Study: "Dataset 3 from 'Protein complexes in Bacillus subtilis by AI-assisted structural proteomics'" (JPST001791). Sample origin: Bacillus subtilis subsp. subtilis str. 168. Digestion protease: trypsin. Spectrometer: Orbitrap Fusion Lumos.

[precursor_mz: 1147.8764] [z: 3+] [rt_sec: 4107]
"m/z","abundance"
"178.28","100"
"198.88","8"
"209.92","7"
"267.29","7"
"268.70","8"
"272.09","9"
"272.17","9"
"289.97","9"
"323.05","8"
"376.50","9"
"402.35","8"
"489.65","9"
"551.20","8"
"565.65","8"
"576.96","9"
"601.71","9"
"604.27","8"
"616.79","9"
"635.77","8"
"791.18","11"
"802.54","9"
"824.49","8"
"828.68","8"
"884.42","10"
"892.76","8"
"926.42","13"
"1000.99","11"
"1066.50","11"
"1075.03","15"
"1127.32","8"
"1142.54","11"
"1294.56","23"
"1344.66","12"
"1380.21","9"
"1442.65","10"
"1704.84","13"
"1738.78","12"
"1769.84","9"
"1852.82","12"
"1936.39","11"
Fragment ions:
ion	m/z
y2+	272.17
y11+	1294.56
y16++	926.42
b8+	884.42
b12+	1344.66
b15+	1704.84
b18++	1000.99
Best hit: ARQENDAVIM[Oxidation]SIFVNPAQFGPNEDFEAYPR
Assignment confidence: 0.60
Close rivals: none of these (0.40)
Neutral mass: 3440.607 Da